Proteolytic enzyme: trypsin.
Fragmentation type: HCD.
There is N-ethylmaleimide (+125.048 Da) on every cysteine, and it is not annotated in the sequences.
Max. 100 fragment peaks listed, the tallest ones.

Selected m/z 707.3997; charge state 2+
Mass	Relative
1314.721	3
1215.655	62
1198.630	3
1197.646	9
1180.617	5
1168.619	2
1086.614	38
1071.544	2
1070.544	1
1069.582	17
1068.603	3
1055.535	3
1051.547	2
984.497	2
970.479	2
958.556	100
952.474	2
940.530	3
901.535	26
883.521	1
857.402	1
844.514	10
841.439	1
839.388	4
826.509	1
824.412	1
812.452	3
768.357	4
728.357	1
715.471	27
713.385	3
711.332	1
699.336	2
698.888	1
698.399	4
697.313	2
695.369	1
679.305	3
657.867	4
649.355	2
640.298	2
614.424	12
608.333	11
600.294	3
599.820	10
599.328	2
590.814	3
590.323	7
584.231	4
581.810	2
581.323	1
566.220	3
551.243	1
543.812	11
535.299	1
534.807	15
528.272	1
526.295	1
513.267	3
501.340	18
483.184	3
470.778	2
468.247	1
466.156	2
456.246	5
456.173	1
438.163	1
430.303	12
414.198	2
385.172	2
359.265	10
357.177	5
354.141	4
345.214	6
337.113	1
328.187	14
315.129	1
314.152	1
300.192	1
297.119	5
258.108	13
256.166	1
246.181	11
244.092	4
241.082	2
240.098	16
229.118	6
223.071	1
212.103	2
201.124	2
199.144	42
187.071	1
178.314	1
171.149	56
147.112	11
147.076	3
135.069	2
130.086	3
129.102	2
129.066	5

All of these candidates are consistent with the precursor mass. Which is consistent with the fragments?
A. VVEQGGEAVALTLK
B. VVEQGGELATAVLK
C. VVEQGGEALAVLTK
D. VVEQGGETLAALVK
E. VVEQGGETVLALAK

Best fit: D

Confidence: confident, 99%
Interpreted peaks:
y1-H2O: 129.102
y1-NH3: 130.086
y1: 147.112
a2: 171.149
internal GE: 187.071
b2: 199.144
internal VE-CO: 201.124
internal VE: 229.118
internal EQ-H2O: 240.098
internal GGE: 244.092
y2: 246.181
internal LAA: 256.166
internal EQ: 258.108
internal EQG-H2O: 297.119
a3: 300.192
internal EQG: 315.129
b3: 328.187
internal VEQ: 357.177
y3: 359.265
internal VEQG: 414.198
y4: 430.303
b4: 456.246
y10-H2O²⁺: 470.778
y5: 501.340
b5: 513.267
y11-H2O²⁺: 534.807
y11-NH3²⁺: 535.299
y11²⁺: 543.812
y12-H2O²⁺: 599.328
y12-NH3²⁺: 599.820
y12²⁺: 608.333
y6: 614.424
y13-NH3²⁺: 649.355
y13²⁺: 657.867
p-H2O²⁺: 698.399
p-NH3²⁺: 698.888
b7: 699.336
y7: 715.471
y8-H2O: 826.509
y8: 844.514
y9-H2O: 883.521
y9: 901.535
y10: 958.556
b10: 984.497
b11: 1055.535
y11-H2O: 1068.603
y11-NH3: 1069.582
y11: 1086.614
b12: 1168.619
y12-H2O: 1197.646
y12-NH3: 1198.630
y12: 1215.655
y13: 1314.721